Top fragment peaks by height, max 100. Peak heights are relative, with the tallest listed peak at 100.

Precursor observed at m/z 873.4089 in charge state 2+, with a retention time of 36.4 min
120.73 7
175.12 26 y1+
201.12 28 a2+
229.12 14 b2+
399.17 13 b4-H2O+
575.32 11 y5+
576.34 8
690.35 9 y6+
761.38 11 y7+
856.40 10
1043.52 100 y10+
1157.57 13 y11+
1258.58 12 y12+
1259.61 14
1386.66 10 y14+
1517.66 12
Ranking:
1. EVMGATNPANADEGTIR - near certain, 99%
Chemical formula: C70H116N22O28S; Monoisotopic mass: 1744.8050 Da; Precursor mass error: -1.0 ppm; Explained intensity: 83%; Protein match: Nucleoside diphosphate kinase (ndk, A1B2U9); Observed mass: 1744.803 Da; Residues whose order the peaks leave open: E1-V2, G4-A5, P8-N10, E13-I16

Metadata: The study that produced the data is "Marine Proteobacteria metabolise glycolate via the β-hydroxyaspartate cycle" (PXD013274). Organism(s): Paracoccus denitrificans PD1222. The sample: strain: PD1222; material: cells; time: mid-exponential phase; extract: SDS lysate, tryptic peptides (SP3). Proteins were proteolysed with trypsin. The instrument was Q Exactive.